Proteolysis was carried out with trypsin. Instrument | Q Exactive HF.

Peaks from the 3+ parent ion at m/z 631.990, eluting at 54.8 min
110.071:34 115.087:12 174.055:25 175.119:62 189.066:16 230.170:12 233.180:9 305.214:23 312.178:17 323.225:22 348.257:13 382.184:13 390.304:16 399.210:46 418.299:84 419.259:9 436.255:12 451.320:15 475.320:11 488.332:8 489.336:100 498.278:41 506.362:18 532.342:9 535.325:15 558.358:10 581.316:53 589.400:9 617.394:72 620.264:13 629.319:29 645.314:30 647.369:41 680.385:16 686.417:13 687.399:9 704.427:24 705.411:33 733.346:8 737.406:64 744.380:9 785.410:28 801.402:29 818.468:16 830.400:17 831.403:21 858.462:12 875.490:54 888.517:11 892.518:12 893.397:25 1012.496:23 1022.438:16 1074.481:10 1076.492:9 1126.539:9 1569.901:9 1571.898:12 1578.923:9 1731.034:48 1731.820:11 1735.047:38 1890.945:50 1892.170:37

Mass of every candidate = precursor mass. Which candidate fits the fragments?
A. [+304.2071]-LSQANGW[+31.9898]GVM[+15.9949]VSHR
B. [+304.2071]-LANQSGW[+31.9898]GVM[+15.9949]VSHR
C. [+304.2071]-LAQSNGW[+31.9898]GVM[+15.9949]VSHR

Chosen: C ([+304.2071]-LAQSNGW[+31.9898]GVM[+15.9949]VSHR). Series b and y, matched ions: 12 for A, 12 for B and 14 for C.

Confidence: 90%
Assigned peaks:
| m/z | ion |
|---|---|
| 110.07 | imm(H) |
| 175.12 | y1 |
| 305.21 | intact tag |
| 312.18 | y2 |
| 382.18 | y3-NH3 |
| 390.30 | a1 |
| 399.21 | y3 |
| 418.30 | b1 |
| 489.34 | b2 |
| 498.28 | y4 |
| 581.32 | y5-CH4SO |
| 589.40 | a3 |
| 617.39 | b3 |
| 645.31 | y5 |
| 680.39 | y6-CH4SO |
| 686.42 | b4-H2O |
| 687.40 | b4-NH3 |
| 704.43 | b4 |
| 737.41 | y7-CH4SO |
| 744.38 | y6 |
| 801.40 | y7 |
| 818.47 | b5 |
| 858.46 | b6-NH3 |
| 875.49 | b6 |
| 1012.50 | y9-CH4SO |
| 1076.49 | y9 |
| 1126.54 | y10-CH4SO |